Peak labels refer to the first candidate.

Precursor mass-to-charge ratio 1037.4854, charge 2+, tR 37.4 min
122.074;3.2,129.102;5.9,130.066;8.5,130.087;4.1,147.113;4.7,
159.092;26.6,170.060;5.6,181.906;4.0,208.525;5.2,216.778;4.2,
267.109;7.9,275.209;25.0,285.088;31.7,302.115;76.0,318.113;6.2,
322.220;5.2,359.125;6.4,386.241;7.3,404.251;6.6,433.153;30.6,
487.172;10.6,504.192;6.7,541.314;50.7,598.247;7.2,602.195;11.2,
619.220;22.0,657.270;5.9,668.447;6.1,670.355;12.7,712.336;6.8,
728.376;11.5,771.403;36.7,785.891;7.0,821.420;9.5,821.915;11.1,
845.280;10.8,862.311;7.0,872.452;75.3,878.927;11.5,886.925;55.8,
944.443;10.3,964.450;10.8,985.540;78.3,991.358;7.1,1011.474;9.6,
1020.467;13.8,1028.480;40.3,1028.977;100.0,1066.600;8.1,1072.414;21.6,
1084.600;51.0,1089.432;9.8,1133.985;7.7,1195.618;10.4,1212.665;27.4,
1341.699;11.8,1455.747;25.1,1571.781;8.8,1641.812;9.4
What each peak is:
y1	147.113
y2	275.209
y3	404.251
y4	541.314
y5	670.355
y6	771.403
y7	872.452
y8	985.540
y9	1084.600
y10	1212.665
y11	1341.699
y12	1455.747
y12²⁺	728.376
y13²⁺	785.891
y14	1641.812
y14²⁺	821.420
y15²⁺	886.925
y16²⁺	944.443
b2	302.115
b3	433.153
b4	504.192
b5	619.220
b7	862.311
b9	1089.432
y1-H2O	129.102
y1-NH3	130.087
y3-H2O	386.241
y9-H2O	1066.600
b7-NH3	845.280
b9-NH3	1072.414
p-H2O²⁺	1028.480
p-NH3²⁺	1028.977
internal EH	267.109
internal DMA	318.113
imm W	159.092
y14²⁺ M+1	821.915
Proposed peptide: WDMADNEQVLTTEHEKK
How sure: high
Not ruled out: none
Modifications: none
Calculated mass: 2072.9473 Da
Intensity explained: 82%
Backbone bonds with an ion: 16 of 16
Observed mass: 2072.956 Da

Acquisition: Sample from Homo sapiens. Enzyme used for proteolysis: trypsin. Fragmentation by HCD.